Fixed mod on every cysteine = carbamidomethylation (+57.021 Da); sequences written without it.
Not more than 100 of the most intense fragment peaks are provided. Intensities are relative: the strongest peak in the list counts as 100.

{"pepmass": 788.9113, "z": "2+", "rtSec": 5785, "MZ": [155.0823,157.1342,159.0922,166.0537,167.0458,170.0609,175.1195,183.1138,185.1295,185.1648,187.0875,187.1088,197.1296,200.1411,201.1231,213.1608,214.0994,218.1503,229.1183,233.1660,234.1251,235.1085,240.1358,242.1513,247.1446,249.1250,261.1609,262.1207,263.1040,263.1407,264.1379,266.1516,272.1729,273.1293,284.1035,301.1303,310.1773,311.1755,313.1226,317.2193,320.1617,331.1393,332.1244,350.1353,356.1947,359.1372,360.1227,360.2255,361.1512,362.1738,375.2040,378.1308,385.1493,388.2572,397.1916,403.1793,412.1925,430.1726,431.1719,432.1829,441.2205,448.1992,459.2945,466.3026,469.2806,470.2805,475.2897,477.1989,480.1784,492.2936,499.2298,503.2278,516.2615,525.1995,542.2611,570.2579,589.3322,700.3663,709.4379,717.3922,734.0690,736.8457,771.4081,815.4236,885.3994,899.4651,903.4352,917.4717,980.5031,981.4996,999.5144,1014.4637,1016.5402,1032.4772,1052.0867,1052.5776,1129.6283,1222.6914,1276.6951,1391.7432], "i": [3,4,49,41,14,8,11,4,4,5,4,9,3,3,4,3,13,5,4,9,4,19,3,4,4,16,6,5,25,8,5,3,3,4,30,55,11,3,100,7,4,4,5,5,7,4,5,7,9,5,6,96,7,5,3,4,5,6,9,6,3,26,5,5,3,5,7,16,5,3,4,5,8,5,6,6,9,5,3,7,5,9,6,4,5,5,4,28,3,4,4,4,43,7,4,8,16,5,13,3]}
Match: WNFIVEAQNSAGLK, probability 99%
Chemical formula: C72H109N19O21
Theoretical neutral mass: 1575.8045 Da
Precursor error: +2.2 ppm
Matched intensity: 32%
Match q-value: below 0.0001
Measured neutral mass: 1575.808 Da
Order taken from the database: W1-N2, E6-A7, G12-K14
Fragment assignments: y3 317.2193, y4 388.2572, y5 475.2897, y6 589.3322, y7 717.3922, y9 917.4717, y10 1016.5402, y11 1129.6283, y12 1276.6951, b2 301.1303, b3 448.1992, y7-NH3 700.3663, y8-NH3 771.4081, y9-H2O 899.4651, y10-NH3 999.5144, b2-NH3 284.1035, b3-NH3 431.1719, AGL internal 242.1513, NFI internal 375.2040, imm W 159.0922

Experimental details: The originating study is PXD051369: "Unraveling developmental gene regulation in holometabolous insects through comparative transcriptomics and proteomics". In terms of species, the sample is from Bombyx mori. Sample conditions: material: whole animal; time: pupa, day 3 post-pupation; stage: pupa. Digested with trypsin. Measured on Orbitrap Exploris 480 (HCD).